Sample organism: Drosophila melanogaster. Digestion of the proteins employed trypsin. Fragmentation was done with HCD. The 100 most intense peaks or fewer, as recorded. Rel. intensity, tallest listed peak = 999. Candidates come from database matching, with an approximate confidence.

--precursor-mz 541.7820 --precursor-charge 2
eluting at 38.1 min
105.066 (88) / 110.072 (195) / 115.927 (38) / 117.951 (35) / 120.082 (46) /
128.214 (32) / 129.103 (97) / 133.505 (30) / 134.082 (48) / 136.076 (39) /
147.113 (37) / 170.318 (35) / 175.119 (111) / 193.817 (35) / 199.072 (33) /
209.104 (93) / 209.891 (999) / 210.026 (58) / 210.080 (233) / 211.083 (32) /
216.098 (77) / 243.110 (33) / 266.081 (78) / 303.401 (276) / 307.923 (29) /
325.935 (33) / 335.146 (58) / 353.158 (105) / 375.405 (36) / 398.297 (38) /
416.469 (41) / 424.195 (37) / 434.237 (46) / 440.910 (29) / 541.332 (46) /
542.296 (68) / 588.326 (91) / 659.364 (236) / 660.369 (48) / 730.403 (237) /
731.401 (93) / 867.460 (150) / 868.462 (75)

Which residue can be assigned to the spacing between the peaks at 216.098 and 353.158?
Observed difference: 137.060. Matching residue: histidine (H). Residue mass: 137.059.

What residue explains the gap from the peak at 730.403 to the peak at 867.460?
The step is 137.057; histidine (H) has residue mass 137.059 and matches it.

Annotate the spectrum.
- 175.119: y1
- 588.326: y4
- 659.364: y5
- 730.403: y6
- 867.460: y7
- 434.237: y7++
- 216.098: b2
- 353.158: b3
- 424.195: b4
- 199.072: b2-NH3
- 335.146: b3-H2O
- 110.072: immonium H
- 136.076: immonium Y
- 660.369: y5 isotope
- 731.401: y6 isotope
- 868.462: y7 isotope

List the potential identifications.
1. SQHAAHYIR 0.99

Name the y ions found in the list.
y1, y4, y5, y6 and y7.